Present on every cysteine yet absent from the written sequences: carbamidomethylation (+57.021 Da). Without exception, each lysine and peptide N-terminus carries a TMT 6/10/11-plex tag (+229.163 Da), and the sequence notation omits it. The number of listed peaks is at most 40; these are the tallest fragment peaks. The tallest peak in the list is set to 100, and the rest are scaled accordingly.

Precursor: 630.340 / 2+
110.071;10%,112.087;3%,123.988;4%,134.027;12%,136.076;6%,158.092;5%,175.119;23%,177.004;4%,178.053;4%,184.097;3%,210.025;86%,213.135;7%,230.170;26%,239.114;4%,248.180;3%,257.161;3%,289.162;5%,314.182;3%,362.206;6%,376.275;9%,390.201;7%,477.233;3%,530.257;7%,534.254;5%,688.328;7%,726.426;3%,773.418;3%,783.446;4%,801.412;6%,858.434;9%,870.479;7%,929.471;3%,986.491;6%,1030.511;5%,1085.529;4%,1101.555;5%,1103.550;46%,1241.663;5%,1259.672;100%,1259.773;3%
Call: CSGPGLGAGVR (99%)
Modifications: only the fixed ones; Share of listed intensity explained: 50%; Bonds covered: 9 of 10; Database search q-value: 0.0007; Protein's organism: Homo sapiens; Measured neutral mass: 1258.665 Da
Labelled peaks: {"175.119": "y1+", "726.426": "y8+", "783.446": "y9+", "870.479": "y10+", "390.201": "b1+", "477.233": "b2+", "534.254": "b3+", "688.328": "b5+", "801.412": "b6+", "858.434": "b7+", "929.471": "b8+", "986.491": "b9+", "158.092": "y1-NH3+", "257.161": "y2-NH3+", "314.182": "y3-NH3+", "362.206": "a1+", "773.418": "a6+", "1259.672": "p+", "112.087": "imm(R-NH3)", "230.170": "intact tag"}

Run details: In terms of species, the sample is from Homo sapiens. Sample details: material: esophageal biopsy; multiplexed: Barrett's esophagus, paired adjacent normal and non-Barrett's control biopsies. Protease used: trypsin. Instrument | Q Exactive HF-X. The software merged each recognised isotope cluster into one peak at charge 1.